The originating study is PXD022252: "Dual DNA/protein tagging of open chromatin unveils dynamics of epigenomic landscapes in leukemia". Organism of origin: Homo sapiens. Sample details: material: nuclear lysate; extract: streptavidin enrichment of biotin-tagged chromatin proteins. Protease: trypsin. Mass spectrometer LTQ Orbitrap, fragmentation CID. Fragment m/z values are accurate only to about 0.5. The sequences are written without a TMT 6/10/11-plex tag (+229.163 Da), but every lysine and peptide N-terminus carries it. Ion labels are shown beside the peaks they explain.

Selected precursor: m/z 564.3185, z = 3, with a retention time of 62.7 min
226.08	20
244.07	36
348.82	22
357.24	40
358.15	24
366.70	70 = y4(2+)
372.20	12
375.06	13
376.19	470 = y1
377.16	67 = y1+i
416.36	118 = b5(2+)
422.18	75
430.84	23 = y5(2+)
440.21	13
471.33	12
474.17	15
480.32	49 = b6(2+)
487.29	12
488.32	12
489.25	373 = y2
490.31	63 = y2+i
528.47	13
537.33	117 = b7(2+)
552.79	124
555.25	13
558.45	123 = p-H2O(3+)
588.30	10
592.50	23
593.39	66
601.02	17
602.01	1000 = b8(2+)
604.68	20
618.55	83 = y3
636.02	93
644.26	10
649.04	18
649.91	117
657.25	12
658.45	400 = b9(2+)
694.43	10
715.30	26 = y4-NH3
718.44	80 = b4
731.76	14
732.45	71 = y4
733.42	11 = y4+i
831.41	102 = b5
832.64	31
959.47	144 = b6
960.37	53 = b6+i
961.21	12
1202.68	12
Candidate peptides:
#1 MIEDLQNELK, very high, 99%
Chemical formula: C68[13C]8H129N15[15N]2O23S; Monoisotopic mass: 1689.9377 Da; Intensity explained: 79%; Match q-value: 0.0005; Protein: Structural maintenance of chromosomes protein 5 (SMC5, Q8IY18); Residues: 379-388; Protein's organism: Homo sapiens; Order not fixed by the main ion series: M1-D4